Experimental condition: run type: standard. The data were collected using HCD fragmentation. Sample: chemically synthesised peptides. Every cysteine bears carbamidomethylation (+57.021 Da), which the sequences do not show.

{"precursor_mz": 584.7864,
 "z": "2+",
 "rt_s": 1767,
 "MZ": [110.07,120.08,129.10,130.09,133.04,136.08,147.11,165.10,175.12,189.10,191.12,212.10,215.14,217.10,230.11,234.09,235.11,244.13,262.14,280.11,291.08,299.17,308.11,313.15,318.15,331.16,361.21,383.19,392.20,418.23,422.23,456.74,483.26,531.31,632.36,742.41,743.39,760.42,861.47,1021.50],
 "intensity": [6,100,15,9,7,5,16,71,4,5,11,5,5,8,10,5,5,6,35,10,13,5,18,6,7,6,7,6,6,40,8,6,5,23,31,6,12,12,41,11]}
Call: FCTQTLGVDK - almost certain
Calculated monoisotopic mass: 1167.5594 Da; Error: -1.0 ppm; Explained intensity: 72%; Bonds covered: 9 of 9; Observed mass: 1167.558 Da; Residues the ladder does not order: none
Fragment annotation: 120.08: imm. F; 129.10: y1-H2O; 130.09: y1-NH3; 133.04: imm. C(cam); 147.11: y1; 212.10: int TQ-H2O; 215.14: int TL; 230.11: int TQ; 244.13: y2-H2O; 262.14: y2; 280.11: a2; 308.11: b2; 313.15: int TQT-H2O; 331.16: int TQT; 361.21: y3; 418.23: y4; 422.23: y8-H2O^2; 531.31: y5; 632.36: y6; 742.41: y7-H2O; 743.39: y7-NH3; 760.42: y7; 861.47: y8; 1021.50: y9